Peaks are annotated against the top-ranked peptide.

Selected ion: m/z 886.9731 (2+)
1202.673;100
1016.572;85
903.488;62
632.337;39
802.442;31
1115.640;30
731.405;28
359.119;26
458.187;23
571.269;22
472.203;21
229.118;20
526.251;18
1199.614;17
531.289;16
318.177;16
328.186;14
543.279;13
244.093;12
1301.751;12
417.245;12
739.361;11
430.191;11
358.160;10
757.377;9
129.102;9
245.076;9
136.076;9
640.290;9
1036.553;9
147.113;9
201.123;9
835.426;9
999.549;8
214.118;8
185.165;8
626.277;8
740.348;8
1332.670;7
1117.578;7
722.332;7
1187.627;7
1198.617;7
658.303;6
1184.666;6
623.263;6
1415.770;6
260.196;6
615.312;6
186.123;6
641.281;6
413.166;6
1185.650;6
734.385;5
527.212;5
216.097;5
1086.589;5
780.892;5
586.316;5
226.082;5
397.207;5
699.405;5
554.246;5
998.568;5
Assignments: {"147.113": "y1 +K", "318.177": "y3 +GN", "417.245": "y4 +V", "531.289": "y5 +N", "632.337": "y6 +T", "731.405": "y7 +V", "802.442": "y8 +A", "903.488": "y9 +T", "1016.572": "y10 +L", "1115.640": "y11 +V", "1202.673": "y12 +S", "1301.751": "y13 +V", "229.118": "b2 +ID", "358.160": "b3 +E", "472.203": "b4 +N", "571.269": "b5 +V", "658.303": "b6 +S", "757.377": "b7 +V", "129.102": "y1-18", "615.312": "y6-17", "998.568": "y10-18", "999.549": "y10-17", "1184.666": "y12-18", "1185.650": "y12-17", "554.246": "b5-17", "640.290": "b6-18", "641.281": "b6-17", "739.361": "b7-18", "740.348": "b7-17", "201.123": "a2", "543.279": "a5", "186.123": "internal NV-28", "214.118": "internal NV", "216.097": "internal TN", "226.082": "internal EN-18", "244.093": "internal EN", "245.076": "internal DE", "359.119": "internal DEN", "430.191": "internal ENVS", "458.187": "internal DENV"}
Peptide matches:
#1 IDENVSVLTAVTNVGNK	secure, 99%
Modified residues: none; Error: +0.0 ppm; Explained intensity: 80%; Backbone bonds with an ion: 14 of 16; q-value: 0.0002; Protein match: Thioesterase family protein (PBR_0925, D8DVC4); Residues: 73-89; Taxon: Segatella baroniae; Measured neutral mass: 1771.932 Da; Stretches of unproven order: I1-D2, G15-N16

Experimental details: Source organism: Segatella baroniae B14. Experimental condition: strain: B14; material: cells; medium: M2-B. The protease used was trypsin. The fragmentation method was HCD, and the measurements were made on Q Exactive HF.